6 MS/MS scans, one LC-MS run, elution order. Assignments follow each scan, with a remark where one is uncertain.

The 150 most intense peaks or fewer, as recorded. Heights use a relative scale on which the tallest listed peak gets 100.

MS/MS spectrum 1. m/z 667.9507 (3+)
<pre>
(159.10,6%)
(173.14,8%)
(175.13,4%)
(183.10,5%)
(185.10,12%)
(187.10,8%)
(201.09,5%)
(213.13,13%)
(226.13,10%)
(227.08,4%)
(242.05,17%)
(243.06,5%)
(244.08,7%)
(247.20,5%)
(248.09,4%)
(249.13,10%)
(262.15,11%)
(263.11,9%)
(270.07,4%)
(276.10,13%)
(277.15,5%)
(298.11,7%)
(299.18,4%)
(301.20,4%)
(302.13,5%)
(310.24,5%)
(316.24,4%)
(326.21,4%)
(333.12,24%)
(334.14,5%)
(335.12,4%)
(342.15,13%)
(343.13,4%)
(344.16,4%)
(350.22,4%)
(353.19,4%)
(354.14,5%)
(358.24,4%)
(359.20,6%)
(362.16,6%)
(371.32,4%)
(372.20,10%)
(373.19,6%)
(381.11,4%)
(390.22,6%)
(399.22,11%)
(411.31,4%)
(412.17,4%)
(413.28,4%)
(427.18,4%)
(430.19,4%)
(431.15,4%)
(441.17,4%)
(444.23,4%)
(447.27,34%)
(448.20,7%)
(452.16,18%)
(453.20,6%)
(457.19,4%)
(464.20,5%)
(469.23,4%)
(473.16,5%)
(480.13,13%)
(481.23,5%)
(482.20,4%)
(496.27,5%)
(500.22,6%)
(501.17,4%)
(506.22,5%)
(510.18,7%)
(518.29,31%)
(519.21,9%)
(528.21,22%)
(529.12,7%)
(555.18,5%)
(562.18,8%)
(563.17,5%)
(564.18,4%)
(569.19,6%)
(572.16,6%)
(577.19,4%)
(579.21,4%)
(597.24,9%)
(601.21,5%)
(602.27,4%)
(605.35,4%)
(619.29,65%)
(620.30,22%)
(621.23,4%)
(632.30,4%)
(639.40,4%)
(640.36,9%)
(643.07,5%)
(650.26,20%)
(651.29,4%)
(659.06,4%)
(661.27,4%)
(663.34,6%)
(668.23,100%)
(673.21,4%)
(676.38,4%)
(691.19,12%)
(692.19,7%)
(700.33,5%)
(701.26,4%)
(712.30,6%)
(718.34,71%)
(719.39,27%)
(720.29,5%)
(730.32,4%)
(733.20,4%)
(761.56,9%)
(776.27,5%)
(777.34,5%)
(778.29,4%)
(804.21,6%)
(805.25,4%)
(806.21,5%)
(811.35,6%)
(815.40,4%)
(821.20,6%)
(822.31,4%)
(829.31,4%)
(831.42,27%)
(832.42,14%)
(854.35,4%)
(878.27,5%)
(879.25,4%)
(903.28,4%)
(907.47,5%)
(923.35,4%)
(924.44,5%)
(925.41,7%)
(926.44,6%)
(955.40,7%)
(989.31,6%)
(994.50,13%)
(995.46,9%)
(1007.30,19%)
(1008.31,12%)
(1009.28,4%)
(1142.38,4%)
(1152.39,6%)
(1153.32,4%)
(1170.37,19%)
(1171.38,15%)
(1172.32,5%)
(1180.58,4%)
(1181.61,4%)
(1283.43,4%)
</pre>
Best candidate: DC(cam)GFPDEGEYIVTAGQDK at M+1 (prob. 80%)
Neutral mass: 2000.830 Da (M+1 peak)
Peak identities: y2 +DK 262.15, y3 +Q 390.22, y4 +G 447.27, y5 +A 518.29, y6 +T 619.29, y7 +V 718.34, y8 +I 831.42, y9 +Y 994.50, y10^2 +E 562.18, y11 +G 1180.58, y14^2 +PDE 761.56, b2 +DC(cam) 276.10, b3 +G 333.12, b4 +F 480.13, b5 +P 577.19, b7 +DE 821.20, b8 +G 878.27, b9 +E 1007.30, b10 +Y 1170.37, b11 +I 1283.43, y2-H2O 244.08, y3-H2O 372.20, y4-NH3 430.19, y5-H2O 500.22, y7-H2O 700.33, b9-H2O 989.31, b10-H2O 1152.39, a4 452.16, y4 M+1 448.20, b4 M+1 481.23, y5 M+1 519.21, y6 M+1 620.30, y7 M+1 719.39, y8 M+1 832.42, y9 M+1 995.46, b9 M+1 1008.31, b10-H2O M+1 1153.32, b10 M+1 1171.38, y11 M+1 1181.61

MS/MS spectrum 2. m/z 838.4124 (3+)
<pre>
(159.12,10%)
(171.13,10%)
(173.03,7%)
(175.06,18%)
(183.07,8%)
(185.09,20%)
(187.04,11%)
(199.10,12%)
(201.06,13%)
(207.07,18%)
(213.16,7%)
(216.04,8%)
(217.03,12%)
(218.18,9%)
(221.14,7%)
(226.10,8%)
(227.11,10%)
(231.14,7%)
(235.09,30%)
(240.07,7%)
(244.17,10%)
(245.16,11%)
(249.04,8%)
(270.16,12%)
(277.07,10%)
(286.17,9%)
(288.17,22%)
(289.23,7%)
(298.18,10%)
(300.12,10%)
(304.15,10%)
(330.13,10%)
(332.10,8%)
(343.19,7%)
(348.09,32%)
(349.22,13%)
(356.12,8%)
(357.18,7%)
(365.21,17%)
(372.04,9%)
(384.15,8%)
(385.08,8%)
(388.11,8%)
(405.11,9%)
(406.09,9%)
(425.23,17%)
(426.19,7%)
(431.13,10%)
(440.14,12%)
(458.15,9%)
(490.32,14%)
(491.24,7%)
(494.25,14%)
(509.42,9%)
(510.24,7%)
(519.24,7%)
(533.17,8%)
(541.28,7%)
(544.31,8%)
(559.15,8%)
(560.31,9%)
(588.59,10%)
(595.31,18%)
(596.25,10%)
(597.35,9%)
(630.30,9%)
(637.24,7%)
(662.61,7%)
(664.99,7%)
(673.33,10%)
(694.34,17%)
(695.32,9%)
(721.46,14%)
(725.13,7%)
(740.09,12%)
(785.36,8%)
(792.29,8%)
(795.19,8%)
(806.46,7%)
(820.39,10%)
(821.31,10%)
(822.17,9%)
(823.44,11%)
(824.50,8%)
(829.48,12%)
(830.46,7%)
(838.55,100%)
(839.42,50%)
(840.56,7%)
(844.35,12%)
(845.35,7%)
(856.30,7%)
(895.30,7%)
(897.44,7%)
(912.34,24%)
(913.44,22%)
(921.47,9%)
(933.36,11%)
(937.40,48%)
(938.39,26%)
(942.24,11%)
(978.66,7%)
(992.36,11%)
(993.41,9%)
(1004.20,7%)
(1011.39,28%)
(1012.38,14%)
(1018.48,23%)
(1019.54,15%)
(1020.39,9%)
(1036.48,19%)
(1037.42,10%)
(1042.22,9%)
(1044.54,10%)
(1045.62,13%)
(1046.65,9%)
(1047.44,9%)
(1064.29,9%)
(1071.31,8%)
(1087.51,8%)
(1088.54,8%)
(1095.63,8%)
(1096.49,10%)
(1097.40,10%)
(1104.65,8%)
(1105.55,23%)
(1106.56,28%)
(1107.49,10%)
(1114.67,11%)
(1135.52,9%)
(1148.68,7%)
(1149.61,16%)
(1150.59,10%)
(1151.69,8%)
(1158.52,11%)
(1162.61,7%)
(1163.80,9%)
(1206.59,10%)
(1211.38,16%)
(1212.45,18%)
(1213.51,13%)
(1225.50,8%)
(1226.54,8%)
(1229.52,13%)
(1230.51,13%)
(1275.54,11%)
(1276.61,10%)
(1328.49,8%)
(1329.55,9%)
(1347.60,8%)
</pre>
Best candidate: unknown
Neutral mass: 2512.215 Da

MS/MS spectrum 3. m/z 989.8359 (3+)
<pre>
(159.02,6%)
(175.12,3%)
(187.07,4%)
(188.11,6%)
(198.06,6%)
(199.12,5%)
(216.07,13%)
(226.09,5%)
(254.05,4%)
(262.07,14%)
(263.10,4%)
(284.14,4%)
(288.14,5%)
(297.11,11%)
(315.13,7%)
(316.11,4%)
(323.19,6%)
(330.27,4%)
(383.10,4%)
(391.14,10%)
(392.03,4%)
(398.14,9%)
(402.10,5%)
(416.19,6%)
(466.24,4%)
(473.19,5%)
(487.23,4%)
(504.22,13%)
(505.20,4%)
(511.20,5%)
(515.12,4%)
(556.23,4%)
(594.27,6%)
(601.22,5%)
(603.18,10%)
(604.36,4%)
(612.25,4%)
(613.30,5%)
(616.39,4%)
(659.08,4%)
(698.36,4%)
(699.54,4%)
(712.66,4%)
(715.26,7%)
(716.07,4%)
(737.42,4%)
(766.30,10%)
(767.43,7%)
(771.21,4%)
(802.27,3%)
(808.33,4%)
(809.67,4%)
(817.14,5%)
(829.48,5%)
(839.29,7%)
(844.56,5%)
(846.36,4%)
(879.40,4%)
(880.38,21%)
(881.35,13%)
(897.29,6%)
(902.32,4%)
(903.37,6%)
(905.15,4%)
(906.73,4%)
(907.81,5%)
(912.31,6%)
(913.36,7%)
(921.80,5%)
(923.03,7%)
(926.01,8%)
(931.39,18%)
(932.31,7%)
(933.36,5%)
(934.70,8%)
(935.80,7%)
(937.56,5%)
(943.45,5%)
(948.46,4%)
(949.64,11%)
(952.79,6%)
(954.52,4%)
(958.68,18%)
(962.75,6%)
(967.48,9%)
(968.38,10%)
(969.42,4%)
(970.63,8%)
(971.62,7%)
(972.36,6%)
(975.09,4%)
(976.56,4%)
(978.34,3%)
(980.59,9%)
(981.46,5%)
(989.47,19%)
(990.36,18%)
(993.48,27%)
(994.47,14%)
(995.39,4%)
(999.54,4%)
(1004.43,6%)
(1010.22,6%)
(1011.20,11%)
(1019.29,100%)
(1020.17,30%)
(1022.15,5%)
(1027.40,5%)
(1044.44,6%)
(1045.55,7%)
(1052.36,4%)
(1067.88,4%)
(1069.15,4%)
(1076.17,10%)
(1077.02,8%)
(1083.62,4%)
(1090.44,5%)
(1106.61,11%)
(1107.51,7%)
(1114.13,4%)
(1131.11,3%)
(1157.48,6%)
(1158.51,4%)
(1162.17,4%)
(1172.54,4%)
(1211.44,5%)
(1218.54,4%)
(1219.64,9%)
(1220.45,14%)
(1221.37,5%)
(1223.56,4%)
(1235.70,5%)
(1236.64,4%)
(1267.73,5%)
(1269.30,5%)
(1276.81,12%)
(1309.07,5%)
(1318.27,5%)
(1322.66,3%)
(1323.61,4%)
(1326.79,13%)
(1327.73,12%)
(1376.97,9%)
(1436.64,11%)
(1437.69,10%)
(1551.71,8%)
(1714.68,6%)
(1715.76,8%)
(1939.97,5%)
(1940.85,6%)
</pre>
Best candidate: NTVTLTWNPPKYDGGSEIINYVLESR at M+1 (prob. 85%)
Modifications: none
Monoisotopic mass: 2965.4822 Da
From protein: Titin (TTN, Q8WZ42)
Protein positions: 17658-17683
Neutral mass: 2966.486 Da (M+1 peak)
Peak identities: y1 +R 175.12, y2 +S 262.07, y3 +E 391.14, y4 +L 504.22, y5 +V 603.18, y6 +Y 766.30, y7 +N 880.38, y8 +I 993.48, y9 +I 1106.61, y10 +E 1235.70, y11 +S 1322.66, y13 +GG 1436.64, y14 +D 1551.71, y17 +PKY 1939.97, y17^2 970.63, y18^2 +P 1019.29, y19^2 +N 1076.17, y21^2 +TW 1219.64, y23^2 +TL 1326.79, b2 +NT 216.07, b3 +V 315.13, b4 +T 416.19, b9 1027.40, b17^2 931.39, y4-NH3 487.23, y10-NH3 1218.54, b2-H2O 198.06, b3-H2O 297.11, b4-H2O 398.14, b5-H2O 511.20, b6-H2O 612.25, b6-NH3 613.30, a2 188.11, Imm-W 159.02, y4 M+1 505.20, y5 M+1 604.36, y7 M+1 881.35, y8 M+1 994.47, y10 M+1 1236.64, y13 M+1 1437.69, y17 M+1 1940.85

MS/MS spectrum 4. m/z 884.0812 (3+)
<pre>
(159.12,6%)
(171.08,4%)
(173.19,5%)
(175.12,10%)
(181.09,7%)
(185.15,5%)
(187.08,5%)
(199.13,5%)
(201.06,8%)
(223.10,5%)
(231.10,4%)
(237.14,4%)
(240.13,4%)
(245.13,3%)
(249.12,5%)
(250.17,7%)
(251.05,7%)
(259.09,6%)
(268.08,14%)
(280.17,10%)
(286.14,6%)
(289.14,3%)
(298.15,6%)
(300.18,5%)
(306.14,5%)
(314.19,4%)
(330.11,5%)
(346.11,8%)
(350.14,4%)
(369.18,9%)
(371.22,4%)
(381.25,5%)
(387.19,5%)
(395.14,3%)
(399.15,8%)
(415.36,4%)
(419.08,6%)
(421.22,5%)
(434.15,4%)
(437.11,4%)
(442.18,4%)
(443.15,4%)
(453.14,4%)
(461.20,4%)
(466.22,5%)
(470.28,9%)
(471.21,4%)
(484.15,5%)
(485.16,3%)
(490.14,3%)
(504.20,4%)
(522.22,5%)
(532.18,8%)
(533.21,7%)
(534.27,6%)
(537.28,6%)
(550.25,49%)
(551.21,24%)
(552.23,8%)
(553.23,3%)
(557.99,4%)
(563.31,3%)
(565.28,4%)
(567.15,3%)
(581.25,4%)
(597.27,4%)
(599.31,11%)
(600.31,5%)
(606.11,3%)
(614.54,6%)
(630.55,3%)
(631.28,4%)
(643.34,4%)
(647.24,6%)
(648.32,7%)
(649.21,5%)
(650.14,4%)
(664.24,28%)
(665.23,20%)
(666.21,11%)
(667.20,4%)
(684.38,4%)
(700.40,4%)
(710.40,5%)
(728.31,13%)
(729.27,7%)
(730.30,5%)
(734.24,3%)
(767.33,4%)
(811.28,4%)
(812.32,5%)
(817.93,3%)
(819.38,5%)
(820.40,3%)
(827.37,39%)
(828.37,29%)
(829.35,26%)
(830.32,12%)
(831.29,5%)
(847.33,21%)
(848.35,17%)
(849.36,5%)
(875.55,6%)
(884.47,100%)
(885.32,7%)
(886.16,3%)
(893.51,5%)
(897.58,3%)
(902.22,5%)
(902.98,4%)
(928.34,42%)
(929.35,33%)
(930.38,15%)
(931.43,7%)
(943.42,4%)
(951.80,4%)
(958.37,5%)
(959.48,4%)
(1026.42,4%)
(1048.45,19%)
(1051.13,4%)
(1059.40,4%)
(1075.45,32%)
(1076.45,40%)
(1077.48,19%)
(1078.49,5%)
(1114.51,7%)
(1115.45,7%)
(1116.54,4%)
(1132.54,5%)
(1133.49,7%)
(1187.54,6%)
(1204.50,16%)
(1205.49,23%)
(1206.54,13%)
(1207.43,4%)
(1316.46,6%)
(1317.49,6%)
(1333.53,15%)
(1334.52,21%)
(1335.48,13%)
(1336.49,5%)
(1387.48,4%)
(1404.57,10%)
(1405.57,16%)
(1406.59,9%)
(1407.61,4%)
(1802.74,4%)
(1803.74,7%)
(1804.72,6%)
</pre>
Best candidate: none found
Neutral mass: 2649.222 Da

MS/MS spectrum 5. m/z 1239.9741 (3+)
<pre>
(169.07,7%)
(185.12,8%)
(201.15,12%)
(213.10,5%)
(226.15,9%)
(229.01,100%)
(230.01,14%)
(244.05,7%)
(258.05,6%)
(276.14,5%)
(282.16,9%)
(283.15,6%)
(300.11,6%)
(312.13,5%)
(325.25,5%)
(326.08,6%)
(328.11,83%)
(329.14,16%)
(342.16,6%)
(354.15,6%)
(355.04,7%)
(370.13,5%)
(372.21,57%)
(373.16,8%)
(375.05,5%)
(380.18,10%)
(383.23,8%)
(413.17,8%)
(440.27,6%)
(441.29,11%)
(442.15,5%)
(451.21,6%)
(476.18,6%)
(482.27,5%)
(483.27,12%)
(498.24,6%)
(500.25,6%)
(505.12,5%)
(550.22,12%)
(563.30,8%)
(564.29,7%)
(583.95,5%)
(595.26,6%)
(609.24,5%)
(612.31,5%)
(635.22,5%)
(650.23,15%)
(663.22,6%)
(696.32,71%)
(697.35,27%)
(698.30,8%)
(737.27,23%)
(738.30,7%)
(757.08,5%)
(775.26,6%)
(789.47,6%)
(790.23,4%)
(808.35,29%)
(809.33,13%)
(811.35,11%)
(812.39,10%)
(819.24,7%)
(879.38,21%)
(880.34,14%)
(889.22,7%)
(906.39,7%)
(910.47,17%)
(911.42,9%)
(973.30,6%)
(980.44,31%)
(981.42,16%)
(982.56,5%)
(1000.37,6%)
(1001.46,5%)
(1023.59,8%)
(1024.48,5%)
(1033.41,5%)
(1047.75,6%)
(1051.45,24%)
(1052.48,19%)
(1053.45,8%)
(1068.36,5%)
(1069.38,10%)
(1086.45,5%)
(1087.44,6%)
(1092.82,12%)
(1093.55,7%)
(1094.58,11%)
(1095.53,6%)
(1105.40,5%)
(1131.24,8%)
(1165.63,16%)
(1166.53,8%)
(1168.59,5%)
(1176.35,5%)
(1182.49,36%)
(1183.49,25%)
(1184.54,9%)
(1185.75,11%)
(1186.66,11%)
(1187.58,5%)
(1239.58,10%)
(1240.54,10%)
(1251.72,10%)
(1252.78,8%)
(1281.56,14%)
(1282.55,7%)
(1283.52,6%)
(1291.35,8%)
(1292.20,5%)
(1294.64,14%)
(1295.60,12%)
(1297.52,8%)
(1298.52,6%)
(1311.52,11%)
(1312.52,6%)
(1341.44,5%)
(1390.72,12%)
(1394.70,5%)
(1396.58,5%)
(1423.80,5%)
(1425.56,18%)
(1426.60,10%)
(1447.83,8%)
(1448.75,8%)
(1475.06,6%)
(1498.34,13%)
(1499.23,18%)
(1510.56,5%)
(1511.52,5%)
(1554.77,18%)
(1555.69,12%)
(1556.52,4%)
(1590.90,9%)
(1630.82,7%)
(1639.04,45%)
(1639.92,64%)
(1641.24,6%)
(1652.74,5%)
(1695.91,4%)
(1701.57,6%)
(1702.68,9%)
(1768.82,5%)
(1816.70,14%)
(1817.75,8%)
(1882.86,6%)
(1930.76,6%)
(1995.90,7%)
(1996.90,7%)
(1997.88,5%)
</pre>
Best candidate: VEVLPALTDNYMYLVIDDETKEAAIVDPVQPQK at M+1 (prob. 80%); or VEVLPALTDN(deam)YMYLVIDDETKEAAIVDPVQPQK (prob. 10%)
From protein: Hydroxyacylglutathione hydrolase, mitochondrial (HAGH, Q16775)
Protein positions: 51-83
Neutral mass: 3716.900 Da (M+1 peak)
Peak identities (top candidate): y3 +PQK 372.21, y4 +Q 500.25, y6 +PV 696.32, y7 +D 811.35, y8 +V 910.47, y9 +I 1023.59, y10 +A 1094.58, y11 +A 1165.63, y12 +E 1294.64, y15 +ETK 1652.74, y17 +DD 1882.86, y18 +I 1995.90, y22^2 1251.72, y25^2 +DNY 1447.83, y26^2 +T 1498.34, y27^2 +L 1554.77, y29^2 +PA 1639.04, y29^3 1092.82, b2 +VE 229.01, b3 +V 328.11, b4 +L 441.29, b6 +PA 609.24, y2-NH3 258.05, y3-H2O 354.15, y4-NH3 483.27, a2 201.15, a4 413.17, y3 M+1 373.16, y6 M+1 697.35, y8 M+1 911.42, y9 M+1 1024.48, y11 M+1 1166.53, y12 M+1 1295.60, y18 M+1 1996.90

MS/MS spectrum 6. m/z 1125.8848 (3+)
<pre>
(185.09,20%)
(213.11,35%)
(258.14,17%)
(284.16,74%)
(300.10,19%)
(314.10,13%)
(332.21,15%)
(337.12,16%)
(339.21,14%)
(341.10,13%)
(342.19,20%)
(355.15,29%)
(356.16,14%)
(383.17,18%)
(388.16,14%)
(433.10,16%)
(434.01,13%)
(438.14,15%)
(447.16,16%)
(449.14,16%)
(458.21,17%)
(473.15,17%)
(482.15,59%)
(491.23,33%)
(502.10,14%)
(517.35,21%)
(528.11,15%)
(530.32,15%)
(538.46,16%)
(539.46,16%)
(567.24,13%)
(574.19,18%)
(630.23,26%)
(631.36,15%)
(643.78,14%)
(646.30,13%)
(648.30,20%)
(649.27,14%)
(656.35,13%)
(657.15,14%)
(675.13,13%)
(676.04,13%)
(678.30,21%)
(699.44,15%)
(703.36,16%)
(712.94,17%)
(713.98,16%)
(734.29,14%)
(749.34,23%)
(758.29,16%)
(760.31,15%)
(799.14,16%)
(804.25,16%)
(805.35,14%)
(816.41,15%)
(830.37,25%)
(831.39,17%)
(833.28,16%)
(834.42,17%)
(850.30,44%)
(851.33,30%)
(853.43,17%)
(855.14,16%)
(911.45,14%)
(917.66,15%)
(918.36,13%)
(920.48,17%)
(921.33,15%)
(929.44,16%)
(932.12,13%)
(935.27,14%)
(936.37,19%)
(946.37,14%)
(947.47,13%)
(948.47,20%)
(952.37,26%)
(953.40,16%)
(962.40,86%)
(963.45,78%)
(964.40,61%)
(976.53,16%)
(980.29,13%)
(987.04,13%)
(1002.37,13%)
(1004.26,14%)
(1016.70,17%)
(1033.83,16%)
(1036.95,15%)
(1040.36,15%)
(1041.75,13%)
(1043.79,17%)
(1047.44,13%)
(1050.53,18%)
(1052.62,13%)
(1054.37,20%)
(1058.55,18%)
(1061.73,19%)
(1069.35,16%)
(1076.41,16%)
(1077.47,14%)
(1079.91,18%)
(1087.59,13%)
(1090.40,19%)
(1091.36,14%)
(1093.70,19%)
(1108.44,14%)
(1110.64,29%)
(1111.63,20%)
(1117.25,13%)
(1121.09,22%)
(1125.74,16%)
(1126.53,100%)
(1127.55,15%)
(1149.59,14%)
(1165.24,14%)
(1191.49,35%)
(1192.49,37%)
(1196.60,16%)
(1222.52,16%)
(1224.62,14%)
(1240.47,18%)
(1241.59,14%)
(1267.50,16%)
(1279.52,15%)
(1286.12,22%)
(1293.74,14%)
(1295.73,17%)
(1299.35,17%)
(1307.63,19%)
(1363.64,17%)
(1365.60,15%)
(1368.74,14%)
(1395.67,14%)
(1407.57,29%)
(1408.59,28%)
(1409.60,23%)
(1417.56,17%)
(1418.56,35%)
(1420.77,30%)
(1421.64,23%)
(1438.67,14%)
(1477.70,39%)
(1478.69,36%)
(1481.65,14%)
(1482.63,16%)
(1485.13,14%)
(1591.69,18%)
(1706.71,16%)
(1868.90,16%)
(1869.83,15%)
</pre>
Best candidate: TPSSYGAGELLDFSLADAVNQEFLTTR(cit)TNEK (prob. 40%)
Neutral mass: 3374.633 Da
Peak identities: y4 491.23, y5 +R(cit) 648.30, y6 +T 749.34, y9 +FLT 1110.64, y12 +NQE 1481.65, y26^2 1420.77, b11 1076.41, b12 +D 1191.49, y4-H2O 473.15, y5-H2O 630.23, y10-NH3 1222.52, b4-H2O 355.15, b14-H2O 1407.57, b16-H2O 1591.69, b17-H2O 1706.71, a3 or y2-H2O 258.14, y8^2 or b10^2 482.15, b9 or y7 850.30, b11 M+1 1077.47, y9 M+1 1111.63, b14-H2O M+1 1408.59

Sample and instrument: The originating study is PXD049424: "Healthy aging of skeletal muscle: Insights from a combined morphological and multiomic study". The sample is from Homo sapiens. Label-free proteomic profiling of healthy human skeletal muscle biopsies from two groups, to describe molecular differences in muscle under physiological conditions. The proteomes of the two groups were compared as part of a combined morphological, transcriptomic and proteomic study. Sample conditions: material: skeletal muscle biopsy; clinical group: healthy (no neuromuscular disorder); extract: whole tissue protein lysate, tryptic digest. Digestion enzyme: trypsin. MS/MS on Orbitrap Fusion Lumos, fragmentation by HCD. Fragment masses are of low resolution, good to about 0.5 m/z.